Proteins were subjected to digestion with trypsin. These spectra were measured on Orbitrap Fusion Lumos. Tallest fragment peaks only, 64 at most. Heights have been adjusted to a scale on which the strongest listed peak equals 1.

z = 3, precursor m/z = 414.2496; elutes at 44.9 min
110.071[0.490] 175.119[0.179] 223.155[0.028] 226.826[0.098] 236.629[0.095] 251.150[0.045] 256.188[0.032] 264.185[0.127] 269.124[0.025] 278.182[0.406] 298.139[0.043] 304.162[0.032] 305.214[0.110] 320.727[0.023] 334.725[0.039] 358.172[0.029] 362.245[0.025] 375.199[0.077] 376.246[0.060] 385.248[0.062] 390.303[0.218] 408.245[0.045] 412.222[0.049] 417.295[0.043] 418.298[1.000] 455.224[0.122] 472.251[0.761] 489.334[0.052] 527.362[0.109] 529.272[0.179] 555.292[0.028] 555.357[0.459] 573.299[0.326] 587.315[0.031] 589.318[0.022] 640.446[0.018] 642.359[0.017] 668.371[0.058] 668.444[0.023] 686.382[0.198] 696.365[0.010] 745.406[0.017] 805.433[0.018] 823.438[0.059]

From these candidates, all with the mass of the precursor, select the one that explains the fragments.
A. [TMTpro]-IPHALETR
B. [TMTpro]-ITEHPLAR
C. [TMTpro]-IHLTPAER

C, which is [TMTpro]-IHLTPAER. Count of matched b and y ions: 4 for A, 4 for B and 15 for C.

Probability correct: 99%
Ion assignments: 175.119: y1 | 304.162: y2 | 375.199: y3 | 472.251: y4 | 236.629: y4²⁺ | 573.299: y5 | 686.382: y6 | 823.438: y7 | 412.222: y7²⁺ | 418.298: b1 | 555.357: b2 | 278.182: b2²⁺ | 668.444: b3 | 334.725: b3²⁺ | 385.248: b4²⁺ | 358.172: y3-NH3 | 455.224: y4-NH3 | 555.292: y5-H2O | 668.371: y6-H2O | 805.433: y7-H2O | 376.246: b4-H2O²⁺ | 390.303: a1 | 527.362: a2 | 640.446: a3 | 408.245: prec-H2O³⁺ | 223.155: int. HL-CO | 251.150: int. HL | 298.139: int. PAE | 110.071: imm H | 305.214: cleaved tag